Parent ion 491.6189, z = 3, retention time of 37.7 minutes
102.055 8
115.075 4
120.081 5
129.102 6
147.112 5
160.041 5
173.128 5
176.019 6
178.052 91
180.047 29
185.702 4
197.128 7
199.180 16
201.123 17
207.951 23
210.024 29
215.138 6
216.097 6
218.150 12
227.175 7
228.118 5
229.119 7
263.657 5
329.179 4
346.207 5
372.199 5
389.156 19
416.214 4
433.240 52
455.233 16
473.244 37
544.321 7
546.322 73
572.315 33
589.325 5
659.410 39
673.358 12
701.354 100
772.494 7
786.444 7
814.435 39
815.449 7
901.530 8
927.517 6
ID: RSQTVEIIISQAK, 99%
Theoretical neutral mass: 1471.8358 Da
Error: -0.7 ppm
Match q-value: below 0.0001
Protein's organism: Amycolatopsis mediterranei
Precursor neutral mass: 1471.835 Da
Peak identities: imm. E at 102.055 | y1-18 at 129.102 | y1 at 147.112 | II-28 internal at 199.180 | y2-17 at 201.123 | SQ internal at 216.097 | y2 at 218.150 | II internal at 227.175 | b4-18(2+) at 228.118 | VE internal at 229.119 | y3-17 at 329.179 | y3 at 346.207 | b3 at 372.199 | y4-17 at 416.214 | y4 at 433.240 | b4-18 at 455.233 | b4 at 473.244 | a5 at 544.321 | y5 at 546.322 | b5 at 572.315 | y6 at 659.410 | a6 at 673.358 | b6 at 701.354 | y7 at 772.494 | a7 at 786.444 | b7 at 814.435 | y8 at 901.530 | b8 at 927.517

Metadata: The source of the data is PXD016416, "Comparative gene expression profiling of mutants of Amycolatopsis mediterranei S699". Source species: Amycolatopsis mediterranei S699. Conditions of this sample: material: cells. The peptides come from proteins digested with trypsin. Spectra were acquired on Q Exactive.